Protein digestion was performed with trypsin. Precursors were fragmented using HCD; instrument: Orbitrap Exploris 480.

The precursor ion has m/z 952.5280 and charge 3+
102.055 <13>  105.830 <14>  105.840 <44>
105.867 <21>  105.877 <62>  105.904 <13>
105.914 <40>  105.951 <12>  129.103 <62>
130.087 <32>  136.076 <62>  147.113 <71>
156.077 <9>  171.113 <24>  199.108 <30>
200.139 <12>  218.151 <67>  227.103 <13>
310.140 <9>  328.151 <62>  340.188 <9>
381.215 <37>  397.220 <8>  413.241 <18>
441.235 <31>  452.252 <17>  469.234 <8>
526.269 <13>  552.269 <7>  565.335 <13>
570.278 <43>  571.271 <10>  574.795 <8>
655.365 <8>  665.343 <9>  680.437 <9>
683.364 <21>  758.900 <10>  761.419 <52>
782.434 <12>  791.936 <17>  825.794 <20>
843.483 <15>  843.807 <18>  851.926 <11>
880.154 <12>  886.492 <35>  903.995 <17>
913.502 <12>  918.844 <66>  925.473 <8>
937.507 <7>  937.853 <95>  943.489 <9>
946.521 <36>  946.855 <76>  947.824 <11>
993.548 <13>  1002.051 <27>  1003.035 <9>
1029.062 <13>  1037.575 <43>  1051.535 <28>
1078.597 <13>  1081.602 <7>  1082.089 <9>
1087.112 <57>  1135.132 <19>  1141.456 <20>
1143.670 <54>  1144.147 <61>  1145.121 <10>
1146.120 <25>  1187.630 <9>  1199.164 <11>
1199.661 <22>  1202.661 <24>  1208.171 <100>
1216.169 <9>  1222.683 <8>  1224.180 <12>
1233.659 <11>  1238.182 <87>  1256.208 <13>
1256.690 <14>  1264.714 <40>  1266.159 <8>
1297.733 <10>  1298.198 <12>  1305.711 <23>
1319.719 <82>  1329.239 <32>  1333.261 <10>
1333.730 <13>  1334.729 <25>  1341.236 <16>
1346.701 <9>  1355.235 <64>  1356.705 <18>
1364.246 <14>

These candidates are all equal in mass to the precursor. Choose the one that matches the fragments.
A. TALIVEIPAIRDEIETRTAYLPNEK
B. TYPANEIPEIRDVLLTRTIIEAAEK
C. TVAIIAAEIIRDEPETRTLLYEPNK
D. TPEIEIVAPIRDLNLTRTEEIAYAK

D
Number of matched b and y ions: 2 for A, 3 for B, 3 for C and 25 for D.

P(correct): 0.99
Fragment matches:
Imm-E 102.055
y1-H2O+ 129.103
y1-NH3+ 130.087
Imm-Y 136.076
y1+ 147.113
a2+ 171.113
b2+ 199.108
y2-H2O+ 200.139
y2+ 218.151
PE internal 227.103
b3-H2O+ 310.140
b3+ 328.151
PEI internal 340.188
y3+ 381.215
a4+ 413.241
b4+ 441.235
y4+ 452.252
PEIE internal 469.234
b5-H2O+ 552.269
y5+ 565.335
b5+ 570.278
a6+ 655.365
b6+ 683.364
y13++ 761.419
b7+ 782.434
y22+++ 843.483
y23+++ 886.492
y24+++ 918.844
precursor-H2O+++ 946.521
precursor-NH3+++ 946.855
y17-NH3++ 993.548
y17++ 1002.051
y18-NH3++ 1029.062
y18++ 1037.575
y19-NH3++ 1078.597
b19++ 1081.602
y19++ 1087.112
y20-NH3++ 1135.132
b20++ 1146.120
y21-H2O++ 1199.164
y21-NH3++ 1199.661
b21++ 1202.661
y21++ 1208.171
b22++ 1238.182
y22-NH3++ 1256.208
y22++ 1264.714
b23++ 1319.719
y23++ 1329.239
b12+ 1334.729
b24++ 1355.235